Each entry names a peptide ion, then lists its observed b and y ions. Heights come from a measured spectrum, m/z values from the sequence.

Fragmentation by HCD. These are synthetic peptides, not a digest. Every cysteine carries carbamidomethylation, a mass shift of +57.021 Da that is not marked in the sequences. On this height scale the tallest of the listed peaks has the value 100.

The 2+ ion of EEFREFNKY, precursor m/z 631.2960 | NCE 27
182.081|14 <y1>; 259.092|15 <b2>; 310.176|29 <y2>
424.219|6 <y3>; 502.253|18 <y7++>; 540.759|20 <b8++>
562.262|8 <b4>; 566.775|7 <y8++>; 571.287|4 <y4>
691.305|17 <b5>; 700.330|3 <y5>; 838.373|33 <b6>
856.431|7 <y6>; 952.416|100 <b7>; 1003.500|13 <y7>
1080.511|19 <b8>; 1132.542|2 <y8>

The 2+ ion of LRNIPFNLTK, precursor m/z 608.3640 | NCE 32
147.113|51 <y1>; 248.160|81 <y2>; 270.192|8 <b2>
297.690|15 <b5++>; 361.245|19 <y3>; 371.224|6 <b6++>
384.235|15 <b3>; 428.245|46 <b7++>; 475.287|10 <y4>
484.787|22 <b8++>; 497.319|68 <b4>; 535.311|14 <b9++>
551.822|2 <y9++>; 594.372|4 <b5>; 622.356|4 <y5>
719.409|38 <y6>; 741.441|38 <b6>; 832.493|3 <y7>
855.484|100 <b7>; 946.536|7 <y8>; 968.568|44 <b8>
1069.615|25 <b9>

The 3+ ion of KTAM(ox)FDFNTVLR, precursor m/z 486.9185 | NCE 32
175.119|60 <y1>; 224.615|7 <b4++>; 230.150|8 <b2>
288.203|89 <y2>; 301.187|14 <b3>; 355.663|6 <b6++>
387.271|67 <y3>; 448.222|45 <b4>; 488.319|100 <y4>
595.291|23 <b5>; 602.362|67 <y5>; 710.318|95 <b6>
749.430|29 <y6>; 857.386|13 <b7>; 864.457|5 <y7>
971.429|8 <b8>

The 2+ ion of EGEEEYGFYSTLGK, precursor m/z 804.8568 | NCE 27
147.113|4 <y1>; 187.071|10 <b2>; 204.134|28 <y2>
316.114|16 <b3>; 317.218|21 <y3>; 418.266|10 <y4>
445.157|9 <b4>; 505.298|19 <y5>; 518.261|2 <y9++>
574.199|8 <b5>; 668.361|33 <y6>; 737.262|7 <b6>
794.284|2 <b7>; 815.430|17 <y7>; 872.451|100 <y8>
941.352|4 <b8>; 1035.515|83 <y9>; 1104.416|2 <b9>
1164.557|38 <y10>; 1292.495|1 <b11>; 1293.600|23 <y11>
1405.579|1 <b12>; 1422.642|2 <y12>; 1462.601|1 <b13>
1479.664|1 <y13>

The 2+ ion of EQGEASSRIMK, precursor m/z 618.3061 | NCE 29
147.113|34 <y1>; 258.108|40 <b2>; 278.153|20 <y2>
315.130|4 <b3>; 396.723|4 <y7++>; 461.245|3 <y8++>
489.755|21 <y9++>; 547.338|2 <y4>; 553.785|17 <y10++>
634.370|16 <y5>; 721.403|44 <y6>; 792.440|69 <y7>
845.375|2 <b8>; 921.482|14 <y8>; 958.459|8 <b9>
978.504|100 <y9>; 1089.499|18 <b10>

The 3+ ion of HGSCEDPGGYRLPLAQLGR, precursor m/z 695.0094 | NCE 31
175.119|2 <y1>; 195.088|12 <b2>; 282.120|2 <b3>
442.150|1 <b4>; 544.320|1 <y5>; 571.193|1 <b5>
608.744|1 <b11++>; 622.367|1 <y11++>; 686.220|28 <b6>
699.404|100 <y13++>; 754.457|4 <y7>; 756.918|1 <y14++>
805.873|1 <b15++>; 821.439|1 <y15++>; 867.541|2 <y8>
869.902|1 <b16++>; 897.316|1 <b9>; 901.454|3 <y16++>
926.444|1 <b17++>; 944.970|10 <y17++>; 954.955|1 <b18++>
973.481|20 <y18++>

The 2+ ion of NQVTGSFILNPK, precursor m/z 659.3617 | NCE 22
147.113|1 <y1>; 243.109|100 <b2>; 244.166|22 <y2>
342.177|55 <b3>; 358.208|19 <y3>; 443.225|18 <b4>
471.293|7 <y4>; 488.777|1 <y9++>; 500.246|1 <b5>
538.311|2 <y10++>; 584.377|6 <y5>; 587.278|2 <b6>
602.340|4 <y11++>; 731.445|9 <y6>; 734.347|1 <b7>
818.477|8 <y7>; 847.431|3 <b8>; 875.499|35 <y8>
960.515|6 <b9>; 976.546|94 <y9>; 1074.558|7 <b10>
1075.615|66 <y10>; 1171.611|1 <b11>

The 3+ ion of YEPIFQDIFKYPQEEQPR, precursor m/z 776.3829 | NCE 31
175.119|1 <y1>; 272.172|8 <y2>; 293.113|49 <b2>
390.166|5 <b3>; 400.230|10 <y3>; 442.217|36 <y7++>
503.250|2 <b4>; 523.749|10 <y8++>; 529.273|9 <y4>
587.796|6 <y9++>; 650.318|2 <b5>; 658.315|11 <y5>
661.330|10 <y10++>; 717.872|8 <y11++>; 775.386|17 <y12++>
778.377|3 <b6>; 786.374|8 <y6>; 839.415|18 <y13++>
883.427|100 <y7>; 912.949|70 <y14++>; 969.491|14 <y15++>
1018.018|64 <y16++>; 1046.490|43 <y8>; 1082.539|1 <y17++>
1174.585|13 <y9>; 1321.654|13 <y10>; 1434.738|3 <y11>
1549.765|2 <y12>